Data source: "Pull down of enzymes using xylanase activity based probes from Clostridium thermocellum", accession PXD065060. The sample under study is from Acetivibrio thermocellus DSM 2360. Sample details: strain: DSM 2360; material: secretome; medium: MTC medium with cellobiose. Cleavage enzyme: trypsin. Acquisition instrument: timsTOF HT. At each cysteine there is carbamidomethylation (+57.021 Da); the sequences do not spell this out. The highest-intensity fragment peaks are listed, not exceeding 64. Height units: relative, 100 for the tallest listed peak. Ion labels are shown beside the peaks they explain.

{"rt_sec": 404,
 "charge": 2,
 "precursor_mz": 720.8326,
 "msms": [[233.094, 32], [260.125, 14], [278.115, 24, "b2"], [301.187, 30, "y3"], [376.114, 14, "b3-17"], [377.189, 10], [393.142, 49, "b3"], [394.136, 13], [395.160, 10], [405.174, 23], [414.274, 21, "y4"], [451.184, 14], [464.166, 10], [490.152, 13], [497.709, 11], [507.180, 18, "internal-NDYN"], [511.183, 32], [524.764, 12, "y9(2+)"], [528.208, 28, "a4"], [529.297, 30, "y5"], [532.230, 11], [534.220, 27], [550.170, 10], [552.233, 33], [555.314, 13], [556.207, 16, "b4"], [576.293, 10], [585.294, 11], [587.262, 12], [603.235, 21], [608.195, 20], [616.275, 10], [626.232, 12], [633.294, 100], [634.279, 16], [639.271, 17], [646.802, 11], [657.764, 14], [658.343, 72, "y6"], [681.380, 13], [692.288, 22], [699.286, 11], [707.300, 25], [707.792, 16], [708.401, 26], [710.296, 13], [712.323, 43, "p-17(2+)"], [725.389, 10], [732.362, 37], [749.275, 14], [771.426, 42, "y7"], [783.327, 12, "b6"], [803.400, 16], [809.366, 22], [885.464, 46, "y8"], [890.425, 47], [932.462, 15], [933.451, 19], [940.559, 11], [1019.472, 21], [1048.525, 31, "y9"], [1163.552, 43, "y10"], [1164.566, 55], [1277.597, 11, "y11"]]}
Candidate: YNDYNIEDLGPK
Est. probability: 0.99
Alternatives: n/a
Modifications: none | Formula: C64H93N15O23 | Calculated monoisotopic mass: 1439.6569 Da | Explained intensity: 37% | Backbone bonds with an ion: 9 of 11 | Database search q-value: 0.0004 | Protein's organism: Acetivibrio thermocellus | Precursor neutral mass: 1439.651 Da | Peptide ends: one end was not made by the enzyme